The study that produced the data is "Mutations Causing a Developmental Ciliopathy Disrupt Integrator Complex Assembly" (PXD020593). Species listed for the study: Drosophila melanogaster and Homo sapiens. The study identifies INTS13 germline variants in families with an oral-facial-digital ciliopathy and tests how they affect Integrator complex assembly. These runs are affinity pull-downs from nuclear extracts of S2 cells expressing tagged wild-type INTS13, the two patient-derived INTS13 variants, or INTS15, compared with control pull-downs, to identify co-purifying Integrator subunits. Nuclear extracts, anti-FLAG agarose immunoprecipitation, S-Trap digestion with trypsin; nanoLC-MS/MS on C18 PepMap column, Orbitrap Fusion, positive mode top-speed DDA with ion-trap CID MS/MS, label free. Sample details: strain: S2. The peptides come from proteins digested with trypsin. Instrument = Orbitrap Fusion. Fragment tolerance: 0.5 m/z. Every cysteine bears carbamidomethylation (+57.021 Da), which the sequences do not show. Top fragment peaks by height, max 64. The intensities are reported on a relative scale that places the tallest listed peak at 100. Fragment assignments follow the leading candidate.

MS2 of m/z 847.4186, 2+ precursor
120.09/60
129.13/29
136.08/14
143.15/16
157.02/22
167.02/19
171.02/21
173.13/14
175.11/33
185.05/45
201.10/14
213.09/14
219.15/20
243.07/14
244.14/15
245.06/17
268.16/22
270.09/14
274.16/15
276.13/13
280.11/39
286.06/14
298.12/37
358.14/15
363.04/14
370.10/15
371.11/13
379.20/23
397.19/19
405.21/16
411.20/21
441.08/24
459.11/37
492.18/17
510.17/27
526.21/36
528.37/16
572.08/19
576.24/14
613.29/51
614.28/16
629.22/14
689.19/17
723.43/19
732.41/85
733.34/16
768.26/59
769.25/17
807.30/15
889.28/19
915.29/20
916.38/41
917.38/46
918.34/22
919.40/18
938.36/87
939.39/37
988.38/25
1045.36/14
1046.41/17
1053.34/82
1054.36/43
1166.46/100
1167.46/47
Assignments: 175.11 = y(1)+; 405.21 = y(3)+; 768.26 = y(6)+; 441.08 = y(7)++; 938.36 = y(8)+; 1053.34 = y(9)+; 1166.46 = y(10)+; 732.41 = y(13)++; 157.02 = y(1)-H2O+; 286.06 = y(2)-H2O+; 213.09 = b(2)-H2O+; 397.19 = b(4)-H2O+; 510.17 = b(5)-H2O+; 613.29 = a(6)+; 120.09 = F immonium; 769.25 = y(6)+ isotope; 939.39 = y(8)+ isotope; 1054.36 = y(9)+ isotope; 1167.46 = y(10)+ isotope
ID: ETPSILDGISFETER 99%
Modifications: none
Calculated mass: 1692.8206 Da
Error: +1.2 ppm
Matched intensity: 47%
Backbone bonds with an ion: 8 of 14
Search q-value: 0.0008
Source protein: Cyclin-K (CycK, Q961D1)
Location: 13-27
Observed mass: 1692.823 Da
Residues the ladder does not order: E1-T2, P3-I5, S10-E12, T13-E14